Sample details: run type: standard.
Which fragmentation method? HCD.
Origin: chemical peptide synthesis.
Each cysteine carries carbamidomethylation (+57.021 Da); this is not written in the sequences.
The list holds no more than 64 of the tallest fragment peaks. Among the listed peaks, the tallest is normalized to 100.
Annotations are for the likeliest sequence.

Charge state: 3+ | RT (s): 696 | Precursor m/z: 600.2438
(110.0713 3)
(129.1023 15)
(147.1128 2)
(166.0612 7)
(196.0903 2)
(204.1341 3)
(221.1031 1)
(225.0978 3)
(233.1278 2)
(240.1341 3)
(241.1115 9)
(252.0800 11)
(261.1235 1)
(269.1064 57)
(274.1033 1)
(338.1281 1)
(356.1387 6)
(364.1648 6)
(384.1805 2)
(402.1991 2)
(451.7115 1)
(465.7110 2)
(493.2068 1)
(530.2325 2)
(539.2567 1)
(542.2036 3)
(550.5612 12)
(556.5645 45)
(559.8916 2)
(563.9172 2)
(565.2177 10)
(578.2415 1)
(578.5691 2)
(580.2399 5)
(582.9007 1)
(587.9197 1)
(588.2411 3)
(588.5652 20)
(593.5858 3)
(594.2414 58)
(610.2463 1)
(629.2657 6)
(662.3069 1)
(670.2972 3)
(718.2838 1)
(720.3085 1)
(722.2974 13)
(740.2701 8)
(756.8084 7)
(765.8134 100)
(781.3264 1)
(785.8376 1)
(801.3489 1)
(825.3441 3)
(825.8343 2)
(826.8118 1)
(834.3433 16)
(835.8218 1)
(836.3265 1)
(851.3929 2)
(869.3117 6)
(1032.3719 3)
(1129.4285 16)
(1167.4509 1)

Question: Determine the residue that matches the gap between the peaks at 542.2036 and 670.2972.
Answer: It works out to 128.0936, which fits lysine (K) (residue mass 128.0950).

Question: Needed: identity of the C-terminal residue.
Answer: Lysine, symbol K.

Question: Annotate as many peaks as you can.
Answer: {"147.11": "y1", "204.13": "y2", "364.16": "y3", "493.21": "y4", "580.24": "y5", "740.27": "y6", "869.31": "y7", "1032.37": "y8", "1129.43": "y9", "565.22": "y9²⁺", "629.27": "y10²⁺", "722.30": "y12²⁺", "765.81": "y13²⁺", "834.34": "y14²⁺", "556.56": "y14³⁺", "269.11": "b2", "356.14": "b3", "542.20": "b5", "670.30": "b6", "384.18": "b7²⁺", "465.71": "b8²⁺", "530.23": "b9²⁺", "610.25": "b10²⁺", "718.28": "b12²⁺", "826.81": "b14²⁺", "129.10": "y1-H2O", "756.81": "y13-H2O²⁺", "825.34": "y14-H2O²⁺", "825.83": "y14-NH3²⁺", "338.13": "b3-H2O", "241.11": "a2", "594.24": "p-H2O³⁺", "225.10": "int HS", "233.13": "int PY-CO", "261.12": "int PY", "274.10": "int SGE", "402.20": "int SGEK", "110.07": "immonium H"}

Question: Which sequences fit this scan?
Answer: MHSGEKPYECSECGK (confidence 0.99)